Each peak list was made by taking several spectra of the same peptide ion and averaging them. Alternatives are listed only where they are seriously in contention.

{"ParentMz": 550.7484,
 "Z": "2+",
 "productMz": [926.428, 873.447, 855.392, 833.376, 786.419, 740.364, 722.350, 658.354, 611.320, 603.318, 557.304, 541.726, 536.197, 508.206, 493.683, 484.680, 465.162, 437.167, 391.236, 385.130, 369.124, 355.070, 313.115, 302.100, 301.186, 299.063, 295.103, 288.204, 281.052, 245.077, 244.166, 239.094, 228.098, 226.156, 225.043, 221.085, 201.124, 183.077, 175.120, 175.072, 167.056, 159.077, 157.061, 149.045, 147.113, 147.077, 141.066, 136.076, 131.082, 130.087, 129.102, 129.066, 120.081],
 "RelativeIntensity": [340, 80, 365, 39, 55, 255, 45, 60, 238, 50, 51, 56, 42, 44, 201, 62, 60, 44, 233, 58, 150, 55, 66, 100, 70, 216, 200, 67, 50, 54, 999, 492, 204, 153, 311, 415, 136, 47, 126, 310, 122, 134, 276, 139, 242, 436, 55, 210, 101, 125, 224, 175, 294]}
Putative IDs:
* SSADEGYFPK [secure, 99%]
Mods: none
Elemental formula: C49H69N11O18
Monoisotopic mass: 1099.4822 Da
Share of listed intensity explained: 60%
Order not shown by the fragments: G6-Y7
Fragment ions:
- imm(F), 120.08
- y1-H2O, 129.10
- y1-NH3, 130.09
- internal SA-CO, 131.08
- imm(Y), 136.08
- internal SA-H2O, 141.07
- a2, 147.08
- y1, 147.11
- b2-H2O, 157.06
- internal SA, 159.08
- b2, 175.07
- y2-H2O, 226.16
- b3-H2O, 228.10
- y2, 244.17
- internal DE, 245.08
- internal DEG, 302.10
- y3, 391.24
- internal DEGY, 465.16
- y5, 611.32
- y6-H2O, 722.35
- y6, 740.36
- y7, 855.39
- y8, 926.43

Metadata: Sample source (organism): Escherichia coli. The experiment used HCD for fragmentation.